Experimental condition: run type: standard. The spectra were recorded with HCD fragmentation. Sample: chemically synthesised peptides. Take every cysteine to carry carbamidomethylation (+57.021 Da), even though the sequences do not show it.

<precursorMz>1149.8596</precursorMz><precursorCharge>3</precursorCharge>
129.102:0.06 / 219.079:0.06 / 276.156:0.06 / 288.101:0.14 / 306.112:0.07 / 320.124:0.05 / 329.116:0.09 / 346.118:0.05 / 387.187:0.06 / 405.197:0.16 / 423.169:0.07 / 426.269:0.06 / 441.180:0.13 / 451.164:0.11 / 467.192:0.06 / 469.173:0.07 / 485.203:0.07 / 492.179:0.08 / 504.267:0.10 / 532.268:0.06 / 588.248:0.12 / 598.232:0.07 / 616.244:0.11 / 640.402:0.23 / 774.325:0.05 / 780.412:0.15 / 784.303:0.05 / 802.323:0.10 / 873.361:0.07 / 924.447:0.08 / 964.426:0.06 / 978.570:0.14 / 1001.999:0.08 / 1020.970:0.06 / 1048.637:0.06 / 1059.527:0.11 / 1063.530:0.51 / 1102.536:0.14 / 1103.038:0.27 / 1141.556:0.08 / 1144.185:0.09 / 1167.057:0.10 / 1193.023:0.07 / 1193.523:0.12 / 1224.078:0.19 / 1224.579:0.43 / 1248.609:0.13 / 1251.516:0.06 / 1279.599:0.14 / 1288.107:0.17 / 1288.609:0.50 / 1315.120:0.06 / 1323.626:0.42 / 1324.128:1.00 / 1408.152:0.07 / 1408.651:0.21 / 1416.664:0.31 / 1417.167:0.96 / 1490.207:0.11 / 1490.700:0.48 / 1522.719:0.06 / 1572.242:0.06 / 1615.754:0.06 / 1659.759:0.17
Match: MSSYFWAQNESNRPDLLCGQPADYLVEEK, probability 0.99
Elemental formula: C151H223N39O50S2 | Bond coverage: 17 of 28 | Precursor neutral mass: 3446.557 Da
Peak identities:
129.102 y1-H2O
219.079 b2
276.156 y2
288.101 b3-H2O
306.112 b3
346.118 internal CGQ
387.187 y3-H2O
405.197 y3
441.180 a4
451.164 b4-H2O
469.173 b4
485.203 internal SSYF
504.267 y4
532.268 y9 2+
588.248 a5
598.232 b5-H2O
616.244 b5
774.325 a6
780.412 y6
802.323 b6
873.361 b7
1001.999 y17 2+
1063.530 y9
1102.536 y19 2+
1103.038 y19 2+ M+1
1144.185 p-NH3 3+
1167.057 y20 2+
1193.023 b20 2+
1193.523 b20 2+ M+1
1224.078 y21 2+
1224.579 y21 2+ M+1
1248.609 y11
1279.599 y22-NH3 2+
1288.107 y22 2+
1288.609 y22 2+ M+1
1315.120 y23-NH3 2+
1323.626 y23 2+
1324.128 y23 2+ M+1
1408.152 y24-NH3 2+
1408.651 y12
1416.664 y24 2+
1417.167 y24 2+ M+1
1490.207 y25 2+